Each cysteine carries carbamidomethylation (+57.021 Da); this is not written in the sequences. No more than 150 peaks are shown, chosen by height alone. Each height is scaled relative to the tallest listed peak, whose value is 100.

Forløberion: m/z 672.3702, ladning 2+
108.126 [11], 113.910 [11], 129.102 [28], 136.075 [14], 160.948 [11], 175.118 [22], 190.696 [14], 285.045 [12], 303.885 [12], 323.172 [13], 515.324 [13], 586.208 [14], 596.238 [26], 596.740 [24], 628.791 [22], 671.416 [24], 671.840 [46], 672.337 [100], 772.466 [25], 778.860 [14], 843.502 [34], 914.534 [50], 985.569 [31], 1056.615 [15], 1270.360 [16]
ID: GTEAAAATGVIGGIR (0.99)
Mods: none | Precursor error: +4.0 ppm | Intensity explained: 32% | Neutral mass: 1342.726 Da | Termini: one end was not made by the enzyme | Residues the ladder does not order: G1-E3, T8-V10, I11-I14
What each peak is:
175.12	y1
515.32	y5
772.47	y8
843.50	y9
914.53	y10
985.57	y11
1056.62	y12

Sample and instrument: Sample details: strain: C57BL/6J; material: feces; treatment: 20% casein protein diet. Protease for the digest: trypsin. Fragment spectra were generated by HCD and measured on Q Exactive HF.